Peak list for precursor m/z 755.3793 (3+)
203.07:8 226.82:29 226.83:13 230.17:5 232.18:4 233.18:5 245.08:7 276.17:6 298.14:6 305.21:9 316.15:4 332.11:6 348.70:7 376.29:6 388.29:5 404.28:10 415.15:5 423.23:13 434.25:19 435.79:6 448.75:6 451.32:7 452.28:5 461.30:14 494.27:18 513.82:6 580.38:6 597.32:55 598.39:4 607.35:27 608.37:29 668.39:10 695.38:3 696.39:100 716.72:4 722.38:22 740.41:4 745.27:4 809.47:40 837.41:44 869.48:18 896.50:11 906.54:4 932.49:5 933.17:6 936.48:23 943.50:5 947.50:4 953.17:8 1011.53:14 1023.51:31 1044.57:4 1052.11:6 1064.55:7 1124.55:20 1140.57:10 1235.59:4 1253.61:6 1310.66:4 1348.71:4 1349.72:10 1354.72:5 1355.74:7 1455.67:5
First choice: [+304.2071]-EYVLSDETSVDDIAFTR
How sure: 99%
Formula: C93[13C]7H155N21[15N]2O36
Theoretical neutral mass: 2263.1181 Da
Cleavages seen: 15 of 16
Measured neutral mass: 2263.116 Da
Annotated peaks: 276.17 [y2] | 423.23 [y3] | 494.27 [y4] | 607.35 [y5] | 722.38 [y6] | 837.41 [y7] | 936.48 [y8] | 1023.51 [y9] | 1124.55 [y10] | 1253.61 [y11] | 1455.67 [y13] | 434.25 [b1] | 597.32 [b2] | 696.39 [b3] | 809.47 [b4] | 896.50 [b5] | 1011.53 [b6] | 1140.57 [b7] | 1235.59 [y11-H2O] | 668.39 [a3] | 203.07 [int(SD)] | 245.08 [int(DE)] | 298.14 [int(LSD-H2O)] | 316.15 [int(LSD)] | 332.11 [int(SDE)] | 305.21 [cleaved tag]

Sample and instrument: Digestion: trypsin. The peptides were measured on Orbitrap Fusion Lumos.